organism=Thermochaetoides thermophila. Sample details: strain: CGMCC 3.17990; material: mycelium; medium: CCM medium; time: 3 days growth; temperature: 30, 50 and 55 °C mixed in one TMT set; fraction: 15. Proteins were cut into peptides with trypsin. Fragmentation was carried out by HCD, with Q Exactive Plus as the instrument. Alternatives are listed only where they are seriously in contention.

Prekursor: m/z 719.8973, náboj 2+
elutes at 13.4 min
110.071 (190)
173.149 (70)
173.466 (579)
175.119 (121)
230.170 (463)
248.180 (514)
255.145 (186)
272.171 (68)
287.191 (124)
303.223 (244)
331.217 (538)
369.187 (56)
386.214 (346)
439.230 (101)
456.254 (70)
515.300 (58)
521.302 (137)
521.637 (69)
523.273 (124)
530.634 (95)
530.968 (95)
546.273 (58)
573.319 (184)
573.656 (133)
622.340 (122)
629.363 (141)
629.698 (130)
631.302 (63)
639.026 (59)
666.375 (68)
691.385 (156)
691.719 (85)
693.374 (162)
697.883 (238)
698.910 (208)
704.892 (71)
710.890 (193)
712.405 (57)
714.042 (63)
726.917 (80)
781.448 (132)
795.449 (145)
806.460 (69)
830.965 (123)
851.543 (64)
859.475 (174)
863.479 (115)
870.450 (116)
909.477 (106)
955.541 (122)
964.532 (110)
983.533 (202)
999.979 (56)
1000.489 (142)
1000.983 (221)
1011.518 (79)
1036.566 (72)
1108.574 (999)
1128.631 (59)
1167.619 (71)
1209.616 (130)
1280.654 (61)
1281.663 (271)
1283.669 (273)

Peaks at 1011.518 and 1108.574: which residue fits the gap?
That is a gap of 97.056, so it matches proline (P) (residue mass 97.053).

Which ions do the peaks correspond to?
y1 +R 175.119 | y2 +P 272.171 | y4 +PS 456.254 | y11 1011.518 | y12 +P 1108.574 | b1 +(tmt)-T 331.217 | b3 +PS 515.300 | b8 870.450 | b9 +L 983.533 | b11 +PS 1167.619 | y2-NH3 255.145 | y4-NH3 439.230 | y12-NH3^2 546.273 | a1 303.223 | a9 955.541 | parent-H2O^2 710.890 | intact tag 230.170

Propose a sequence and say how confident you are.
(tmt)-TPSSGPGGLPSPR, probability 0.99